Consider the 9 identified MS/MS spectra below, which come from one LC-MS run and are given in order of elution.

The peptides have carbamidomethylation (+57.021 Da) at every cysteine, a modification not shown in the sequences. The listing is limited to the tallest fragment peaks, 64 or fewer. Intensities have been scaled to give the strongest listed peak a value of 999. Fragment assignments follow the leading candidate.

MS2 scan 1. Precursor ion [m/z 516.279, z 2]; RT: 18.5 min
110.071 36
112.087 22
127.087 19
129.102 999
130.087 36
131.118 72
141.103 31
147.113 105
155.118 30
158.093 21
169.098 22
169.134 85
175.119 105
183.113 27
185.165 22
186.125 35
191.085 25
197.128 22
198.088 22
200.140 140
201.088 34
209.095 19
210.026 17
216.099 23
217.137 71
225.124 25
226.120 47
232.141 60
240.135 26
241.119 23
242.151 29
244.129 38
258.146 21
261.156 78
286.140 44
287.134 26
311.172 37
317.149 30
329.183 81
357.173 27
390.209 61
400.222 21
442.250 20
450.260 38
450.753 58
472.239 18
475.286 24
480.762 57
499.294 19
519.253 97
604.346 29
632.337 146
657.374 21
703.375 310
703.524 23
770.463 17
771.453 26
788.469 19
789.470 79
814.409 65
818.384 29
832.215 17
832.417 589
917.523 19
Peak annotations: 832.417: y7 | 703.375: y6 | 632.337: y5 | 200.140: b2 | 175.119: y1 | 519.253: y4 | 329.183: b3 | 814.409: y7-H2O | 390.209: y3 | 480.762: y8^2 | 311.172: b3-H2O | 201.088: int EA | 183.113: b2-NH3 | 240.135: int KE-H2O | 216.099: int QS | 198.088: int QS-H2O | 112.087: R-NH3 immonium | 158.093: y1-NH3 | 258.146: int KE | 400.222: b4
Peptide call: AKEALEQSR (prob. 0.99)
Modified residues: none
Elemental formula: C42H74N14O16
Theoretical neutral mass: 1030.5407 Da
Cleavages seen: 7 of 8
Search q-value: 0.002
Residues whose order the peaks leave open: Q7-S8

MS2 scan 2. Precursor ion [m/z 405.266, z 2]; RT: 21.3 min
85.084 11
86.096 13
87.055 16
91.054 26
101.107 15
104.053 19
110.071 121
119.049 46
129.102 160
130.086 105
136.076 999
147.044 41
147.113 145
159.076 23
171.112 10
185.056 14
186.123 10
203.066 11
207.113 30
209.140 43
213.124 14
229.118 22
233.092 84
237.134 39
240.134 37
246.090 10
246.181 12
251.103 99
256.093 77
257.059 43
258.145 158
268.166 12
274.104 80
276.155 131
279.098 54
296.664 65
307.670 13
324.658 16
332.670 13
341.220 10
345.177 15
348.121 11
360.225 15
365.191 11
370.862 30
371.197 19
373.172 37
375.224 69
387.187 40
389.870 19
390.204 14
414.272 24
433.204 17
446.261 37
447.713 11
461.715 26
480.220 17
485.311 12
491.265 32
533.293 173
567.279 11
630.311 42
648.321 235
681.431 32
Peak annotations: 129.102: y1-H2O | 147.113: y1 | 130.086: y1-NH3 | 681.431: y7 | 414.272: y4 | 101.107: a1 | 485.311: y5 | 341.220: y7^2
Peptide call: KPVAPVAK (prob. 0.90)
Modified residues: none
Elemental formula: C38H68N10O9
Theoretical neutral mass: 808.5171 Da
Cleavages seen: 4 of 7
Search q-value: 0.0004
Residues whose order the peaks leave open: P2-V3, P5-A7

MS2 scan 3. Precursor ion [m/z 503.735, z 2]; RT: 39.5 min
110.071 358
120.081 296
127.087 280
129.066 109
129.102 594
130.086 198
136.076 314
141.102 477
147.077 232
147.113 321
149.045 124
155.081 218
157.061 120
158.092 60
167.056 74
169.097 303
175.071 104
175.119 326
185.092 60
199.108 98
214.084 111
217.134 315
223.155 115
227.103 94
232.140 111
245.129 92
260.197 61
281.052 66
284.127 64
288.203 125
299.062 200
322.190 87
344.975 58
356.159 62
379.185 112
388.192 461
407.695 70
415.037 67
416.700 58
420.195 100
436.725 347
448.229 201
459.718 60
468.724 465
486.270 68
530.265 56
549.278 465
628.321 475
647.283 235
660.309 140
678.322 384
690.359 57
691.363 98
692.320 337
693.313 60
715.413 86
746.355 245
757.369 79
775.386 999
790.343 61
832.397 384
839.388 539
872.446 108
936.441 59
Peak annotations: 549.278: y4 | 388.192: y6^2 | 678.322: y5 | 832.397: y7 | 175.119: y1 | 147.077: a2 | 448.229: y3 | 660.309: y5-H2O | 157.061: b2-H2O | 379.185: y6-H2O^2 | 214.084: b3-H2O | 175.071: b2 | 757.369: y6-H2O | 407.695: y7-H2O^2 | 284.127: int GPE | 158.092: y1-NH3 | 416.700: y7^2
Peptide call: SSGPETSWR (prob. 0.99)
Modified residues: none
Elemental formula: C42H63N13O16
Theoretical neutral mass: 1005.4516 Da
Cleavages seen: 6 of 8
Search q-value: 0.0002
Residues whose order the peaks leave open: S7-W8

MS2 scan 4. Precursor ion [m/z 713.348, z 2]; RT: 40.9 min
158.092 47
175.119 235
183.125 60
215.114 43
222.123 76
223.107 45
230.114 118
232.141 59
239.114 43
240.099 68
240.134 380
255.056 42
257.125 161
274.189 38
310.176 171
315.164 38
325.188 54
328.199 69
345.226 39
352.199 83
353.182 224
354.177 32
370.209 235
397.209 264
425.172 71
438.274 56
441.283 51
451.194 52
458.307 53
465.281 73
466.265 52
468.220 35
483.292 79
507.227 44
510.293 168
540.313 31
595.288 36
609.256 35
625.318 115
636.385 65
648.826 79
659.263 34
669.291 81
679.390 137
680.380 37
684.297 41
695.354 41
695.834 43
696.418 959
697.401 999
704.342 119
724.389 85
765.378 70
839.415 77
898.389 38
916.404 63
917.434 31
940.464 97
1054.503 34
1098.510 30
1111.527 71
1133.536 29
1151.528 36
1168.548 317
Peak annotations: 240.134: b2-H2O | 1168.548: y11 | 397.209: y3 | 310.176: y2 | 510.293: y4 | 704.342: parent-H2O^2 | 625.318: y5 | 940.464: y8 | 724.389: y6 | 648.826: y12^2 | 839.415: y7 | 1111.527: y10 | 916.404: b9 | 684.297: b7-H2O | 898.389: b9-H2O | 315.164: b3 | 1151.528: y11-NH3 | 468.220: b5-H2O | 1054.503: y9 | 354.177: b4-H2O | 1098.510: b11-H2O
Peptide call: EKGGNTDVDISYK (prob. 0.99)
Modified residues: none
Elemental formula: C60H96N16O24
Theoretical neutral mass: 1424.6783 Da
Cleavages seen: 11 of 12
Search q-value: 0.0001
Residues whose order the peaks leave open: Y12-K13

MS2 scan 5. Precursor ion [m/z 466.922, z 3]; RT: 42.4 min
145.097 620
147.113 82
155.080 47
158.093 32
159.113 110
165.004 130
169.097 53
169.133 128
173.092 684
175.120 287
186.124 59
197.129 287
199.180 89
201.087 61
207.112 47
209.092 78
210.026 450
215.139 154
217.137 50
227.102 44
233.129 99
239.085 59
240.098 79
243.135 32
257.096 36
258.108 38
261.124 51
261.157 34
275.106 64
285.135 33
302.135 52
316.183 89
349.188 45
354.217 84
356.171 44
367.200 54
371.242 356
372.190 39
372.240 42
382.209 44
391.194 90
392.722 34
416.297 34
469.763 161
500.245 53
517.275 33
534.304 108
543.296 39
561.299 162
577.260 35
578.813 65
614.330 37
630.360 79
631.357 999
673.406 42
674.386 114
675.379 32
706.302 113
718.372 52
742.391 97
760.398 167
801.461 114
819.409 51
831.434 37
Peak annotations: 175.120: y1 | 469.763: y7^2 | 215.139: a2 | 801.461: y6 | 578.813: y9^2 | 673.406: y5 | 543.296: y8^2 | 416.297: y3 | 392.722: y6-NH3^2 | 243.135: b2 | 158.093: y1-NH3
Peptide call: EIAFHQEQIKR (prob. 0.90)
Modified residues: none
Elemental formula: C62H99N19O18
Theoretical neutral mass: 1397.7415 Da
Cleavages seen: 7 of 10
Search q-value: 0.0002
Residues whose order the peaks leave open: E1-I2, E7-Q8, I9-K10

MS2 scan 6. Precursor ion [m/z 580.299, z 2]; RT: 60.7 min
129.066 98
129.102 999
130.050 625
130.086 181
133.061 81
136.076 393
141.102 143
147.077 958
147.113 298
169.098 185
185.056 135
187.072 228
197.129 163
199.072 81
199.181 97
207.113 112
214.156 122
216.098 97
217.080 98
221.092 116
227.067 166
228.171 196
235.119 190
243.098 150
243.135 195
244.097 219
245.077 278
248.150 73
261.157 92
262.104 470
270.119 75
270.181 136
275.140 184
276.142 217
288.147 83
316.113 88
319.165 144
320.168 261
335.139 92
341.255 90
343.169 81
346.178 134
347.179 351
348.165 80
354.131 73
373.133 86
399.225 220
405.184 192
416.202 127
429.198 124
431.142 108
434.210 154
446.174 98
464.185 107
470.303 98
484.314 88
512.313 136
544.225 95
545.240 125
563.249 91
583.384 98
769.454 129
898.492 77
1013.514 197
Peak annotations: 147.077: y1 | 130.050: y1-NH3 | 262.104: y2 | 245.077: y2-NH3 | 244.097: y2-H2O | 1013.514: b9 | 228.171: b2 | 769.454: b7 | 429.198: int ELGE | 431.142: int GEED | 470.303: b4 | 129.066: y1-H2O | 583.384: b5 | 341.255: b3 | 316.113: int GEE | 484.314: int KLEL | 373.133: y3-H2O | 898.492: b8
Peptide call: VKLELGEEDQ (prob. 0.90)
Modified residues: none
Elemental formula: C49H82N12O20
Theoretical neutral mass: 1158.5768 Da
Cleavages seen: 7 of 9
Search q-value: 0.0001
Residues whose order the peaks leave open: V1-K2, G6-E7

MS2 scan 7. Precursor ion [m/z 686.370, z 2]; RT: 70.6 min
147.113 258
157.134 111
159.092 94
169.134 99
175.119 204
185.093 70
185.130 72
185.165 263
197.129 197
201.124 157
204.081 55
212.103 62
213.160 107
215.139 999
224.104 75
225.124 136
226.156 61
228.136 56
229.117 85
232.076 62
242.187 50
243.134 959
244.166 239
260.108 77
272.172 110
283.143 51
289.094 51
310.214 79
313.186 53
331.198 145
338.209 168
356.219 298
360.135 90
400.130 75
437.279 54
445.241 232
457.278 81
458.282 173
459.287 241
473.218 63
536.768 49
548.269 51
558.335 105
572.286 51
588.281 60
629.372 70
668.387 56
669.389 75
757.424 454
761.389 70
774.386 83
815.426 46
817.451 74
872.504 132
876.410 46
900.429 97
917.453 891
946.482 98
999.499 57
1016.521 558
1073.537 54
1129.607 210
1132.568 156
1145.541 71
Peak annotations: 215.139: a2 | 243.134: b2 | 917.453: y9 | 1016.521: y10 | 757.424: y8 | 356.219: b3 | 185.165: int IV-CO | 147.113: y1 | 244.166: y2 | 445.241: y4 | 1129.607: y11 | 338.209: b3-H2O | 331.198: y3 | 225.124: b2-H2O | 157.134: int AI-CO | 213.160: int IV | 900.429: y9-NH3 | 360.135: int CAGA | 260.108: int VC | 185.130: int AI | 185.093: int SP | 232.076: int CA | 226.156: y2-H2O | 999.499: y10-NH3 | 228.136: int IN | 204.081: int CA-CO | 437.279: b4-H2O | 313.186: y3-H2O
Peptide call: EIIVCAGAINSPK (prob. 0.99)
Modified residues: only the fixed ones
Elemental formula: C59H102N16O19S
Theoretical neutral mass: 1370.7228 Da
Cleavages seen: 8 of 12
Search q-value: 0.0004
Residues whose order the peaks leave open: E1-I2, A6-I9

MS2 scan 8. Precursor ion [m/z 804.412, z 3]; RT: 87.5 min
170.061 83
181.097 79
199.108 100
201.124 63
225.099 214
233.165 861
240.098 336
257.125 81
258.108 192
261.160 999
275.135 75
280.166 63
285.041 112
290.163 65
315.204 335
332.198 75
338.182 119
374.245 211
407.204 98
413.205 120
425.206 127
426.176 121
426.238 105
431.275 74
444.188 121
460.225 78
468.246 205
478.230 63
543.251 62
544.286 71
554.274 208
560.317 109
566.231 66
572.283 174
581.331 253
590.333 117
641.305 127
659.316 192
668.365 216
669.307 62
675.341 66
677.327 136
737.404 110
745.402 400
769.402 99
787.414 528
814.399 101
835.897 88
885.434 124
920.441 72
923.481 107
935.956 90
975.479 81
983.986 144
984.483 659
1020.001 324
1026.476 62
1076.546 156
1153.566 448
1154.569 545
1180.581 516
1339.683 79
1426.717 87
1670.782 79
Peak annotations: 261.160: b2 | 233.165: a2 | 1154.569: y9 13C | 1153.566: y9 | 374.245: b3 | 983.986: y17^2 | 413.205: int PTVD | 560.317: y4 | 332.198: int FIA | 431.275: y3 | 675.341: y5
Peptide call: IFIAPTVDESGKPFSFDEQRK (prob. 0.90)
Modified residues: none
Elemental formula: C110H167N27O34
Theoretical neutral mass: 2410.2169 Da
Cleavages seen: 7 of 20
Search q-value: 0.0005
Residues whose order the peaks leave open: I1-F2, P5-K12, P13-F16, Q19-K21

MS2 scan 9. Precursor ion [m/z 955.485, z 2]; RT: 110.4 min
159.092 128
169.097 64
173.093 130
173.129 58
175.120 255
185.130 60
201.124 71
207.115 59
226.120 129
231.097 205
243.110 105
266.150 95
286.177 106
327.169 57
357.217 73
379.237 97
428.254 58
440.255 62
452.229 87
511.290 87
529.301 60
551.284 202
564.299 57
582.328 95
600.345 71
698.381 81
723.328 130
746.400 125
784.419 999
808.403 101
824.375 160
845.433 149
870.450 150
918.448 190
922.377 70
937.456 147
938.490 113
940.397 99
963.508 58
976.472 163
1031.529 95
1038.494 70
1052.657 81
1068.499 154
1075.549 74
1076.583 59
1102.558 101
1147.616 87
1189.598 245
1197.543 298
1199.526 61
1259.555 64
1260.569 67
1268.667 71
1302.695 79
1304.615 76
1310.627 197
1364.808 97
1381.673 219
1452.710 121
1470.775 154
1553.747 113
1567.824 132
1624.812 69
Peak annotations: 1197.543: y11 | 175.120: y1 | 1381.673: y13 | 551.284: y5 | 1310.627: y12 | 824.375: y8 | 1068.499: y10 | 937.456: y9 | 173.093: b2 | 723.328: y7 | 1452.710: y14 | 1553.747: y15 | 286.177: b3 | 582.328: b7-H2O | 511.290: b6-H2O | 357.217: b4 | 600.345: b7 | 1624.812: y16 | 440.255: b5-H2O | 529.301: b6
Peptide call: TAIATAAIEMLTGDTSTSR (prob. 0.99)
Modified residues: none
Elemental formula: C78H136N22O31S
Theoretical neutral mass: 1908.9463 Da
Cleavages seen: 13 of 18
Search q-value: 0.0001
Residues whose order the peaks leave open: T1-A2, G13-D14, T15-S18

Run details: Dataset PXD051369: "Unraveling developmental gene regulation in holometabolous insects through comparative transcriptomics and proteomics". The sample was prepared from Bombyx mori. Experimental condition: material: whole animal; time: egg, freshly laid (white); stage: egg. Digestion enzyme: trypsin. Instrument: Orbitrap Exploris 480; fragmentation: HCD.